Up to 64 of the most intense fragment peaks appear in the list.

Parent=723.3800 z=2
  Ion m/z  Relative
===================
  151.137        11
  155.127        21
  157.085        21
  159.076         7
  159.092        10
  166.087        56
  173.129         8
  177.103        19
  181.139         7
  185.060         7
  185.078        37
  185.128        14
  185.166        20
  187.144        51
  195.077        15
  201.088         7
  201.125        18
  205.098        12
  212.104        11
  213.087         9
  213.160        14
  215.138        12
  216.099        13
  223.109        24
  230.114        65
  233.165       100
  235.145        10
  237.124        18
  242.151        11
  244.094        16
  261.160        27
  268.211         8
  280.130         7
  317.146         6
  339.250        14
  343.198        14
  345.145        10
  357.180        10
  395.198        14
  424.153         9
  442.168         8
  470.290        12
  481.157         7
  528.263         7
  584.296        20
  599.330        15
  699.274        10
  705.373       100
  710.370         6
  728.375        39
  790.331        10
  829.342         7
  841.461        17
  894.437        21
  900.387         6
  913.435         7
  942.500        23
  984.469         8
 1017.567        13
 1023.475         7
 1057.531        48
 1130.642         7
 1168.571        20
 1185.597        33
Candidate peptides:
1. FLQDTIEEMALK(+8) (confidence 0.99)
Modifications: a heavy SILAC label on K12 | Chemical formula: C58[13C]6H104N12[15N]2O21S | Explained intensity: 34% | Cleavages seen: 10 of 11 | From protein: Mitochondrial proton/calcium exchanger protein (LETM1, O95202) | Taxon: Homo sapiens | Neutral mass: 1444.745 Da
Peak annotations: {"155.127": "y1", "233.165": "a2", "261.160": "b2", "268.211": "y2", "339.250": "y3", "357.180": "int LQD", "470.290": "y4", "584.296": "y10-H2O 2+", "599.330": "y5", "710.370": "y6-H2O", "728.375": "y6", "841.461": "y7", "942.500": "y8", "1057.531": "y9", "1168.571": "y10-NH3", "1185.597": "y10"}

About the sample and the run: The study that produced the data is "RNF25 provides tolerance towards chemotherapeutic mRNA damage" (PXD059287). The specimen is from Homo sapiens. Sample conditions: strain: HAP1; material: cells; dose: 5 µM; time: 4 hours; extract: diGly (ubiquitin remnant) peptide enrichment. Digestion of the proteins employed trypsin. Spectra from Q Exactive Plus, fragmentation method HCD.